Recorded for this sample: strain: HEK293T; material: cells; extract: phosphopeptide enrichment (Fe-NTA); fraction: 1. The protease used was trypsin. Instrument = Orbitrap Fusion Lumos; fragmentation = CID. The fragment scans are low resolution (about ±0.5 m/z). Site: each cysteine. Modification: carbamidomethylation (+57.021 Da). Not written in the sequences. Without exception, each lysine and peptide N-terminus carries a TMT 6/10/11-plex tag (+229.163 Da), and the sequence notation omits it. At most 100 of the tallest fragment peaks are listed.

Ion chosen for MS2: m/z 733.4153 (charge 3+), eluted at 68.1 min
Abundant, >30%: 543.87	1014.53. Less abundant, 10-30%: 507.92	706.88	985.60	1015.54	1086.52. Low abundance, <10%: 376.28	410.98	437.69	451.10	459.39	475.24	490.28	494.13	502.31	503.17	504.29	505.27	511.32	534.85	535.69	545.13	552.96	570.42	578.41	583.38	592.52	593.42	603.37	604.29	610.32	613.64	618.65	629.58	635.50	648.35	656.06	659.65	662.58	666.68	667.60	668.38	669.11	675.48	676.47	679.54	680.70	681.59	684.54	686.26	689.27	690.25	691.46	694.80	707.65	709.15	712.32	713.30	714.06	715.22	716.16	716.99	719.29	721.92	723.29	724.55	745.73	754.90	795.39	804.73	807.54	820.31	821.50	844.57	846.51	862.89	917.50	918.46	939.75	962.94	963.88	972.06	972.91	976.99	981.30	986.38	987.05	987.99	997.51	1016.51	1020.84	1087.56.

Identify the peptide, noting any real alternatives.
MRKET(ph)PPPLVPPAAR
Match probability: 0.99
Alternative assignments: none

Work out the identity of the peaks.
y9++ at 459.39, b4++ at 502.31, y10++ at 507.92, y5 at 511.32, b5-H3PO4++ at 543.87, b8-H3PO4++ at 689.27, y8 at 820.31, y8 isotope at 821.50, b4-H2O at 985.60, y10 at 1014.53, y10 isotope at 1015.54, b5-H3PO4 at 1086.52, b5-H3PO4 isotope at 1087.56

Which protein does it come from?
Methylosome protein WDR77 (WDR77, Q9BQA1), residues 1 to 15.